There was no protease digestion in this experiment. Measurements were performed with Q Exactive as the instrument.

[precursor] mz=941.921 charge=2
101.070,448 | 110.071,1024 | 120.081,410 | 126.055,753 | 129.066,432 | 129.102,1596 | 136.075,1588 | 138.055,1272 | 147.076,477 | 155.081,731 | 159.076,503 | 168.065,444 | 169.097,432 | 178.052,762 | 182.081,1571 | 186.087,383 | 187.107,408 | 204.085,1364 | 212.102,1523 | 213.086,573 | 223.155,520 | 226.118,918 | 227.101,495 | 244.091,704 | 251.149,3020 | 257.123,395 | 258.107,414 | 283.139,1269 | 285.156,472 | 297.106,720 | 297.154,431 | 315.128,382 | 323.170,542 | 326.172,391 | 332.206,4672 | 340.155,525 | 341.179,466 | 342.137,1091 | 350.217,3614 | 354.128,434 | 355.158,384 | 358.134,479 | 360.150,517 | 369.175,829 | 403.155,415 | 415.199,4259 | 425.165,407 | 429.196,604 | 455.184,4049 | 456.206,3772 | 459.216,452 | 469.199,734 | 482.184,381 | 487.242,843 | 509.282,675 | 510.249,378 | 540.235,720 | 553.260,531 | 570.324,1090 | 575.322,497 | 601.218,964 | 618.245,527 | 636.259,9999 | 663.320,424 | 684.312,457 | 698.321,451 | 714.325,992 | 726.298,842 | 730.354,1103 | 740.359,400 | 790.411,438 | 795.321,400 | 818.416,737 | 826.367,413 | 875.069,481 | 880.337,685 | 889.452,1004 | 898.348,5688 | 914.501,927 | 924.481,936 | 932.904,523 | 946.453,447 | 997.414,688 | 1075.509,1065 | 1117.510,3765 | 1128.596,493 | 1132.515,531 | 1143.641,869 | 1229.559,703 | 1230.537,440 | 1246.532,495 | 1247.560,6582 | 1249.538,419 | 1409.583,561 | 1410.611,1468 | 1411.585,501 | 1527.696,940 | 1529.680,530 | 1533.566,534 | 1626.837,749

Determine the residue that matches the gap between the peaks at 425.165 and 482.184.
Gap 57.019: glycine (G), residue mass 57.021.

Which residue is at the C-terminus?
Y (tyrosine).

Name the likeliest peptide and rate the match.
HLVPGAGGEAGEGDPGGAGDY
Confidence: 90%

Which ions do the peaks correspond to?
immonium H (110.071); immonium Y (136.075); y1 (182.081); internal GAG (186.087); internal PGG (212.102); a2 (223.155); internal PGA (226.118); internal GGE (244.091); b2 (251.149); internal GEA (258.107); internal PGAG (283.139); y2 (297.106); internal AGGE (315.128); b3-18 (332.206); b3 (350.217); y3 (354.128); y4 (425.165); internal PGGAGD (455.184); internal PGAGGE (469.199); y5 (482.184); b6 (575.322); y7-18 (618.245); y7 (636.259); b9 (818.416); b10 (889.452); p-18^2 (932.904); b12 (1075.509); b14-18 (1229.559); b14 (1247.560); b18 (1529.680)

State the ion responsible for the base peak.
m/z 636.259 corresponds to y7, i.e. the last 7 residues (PGGAGDY), charge 1+.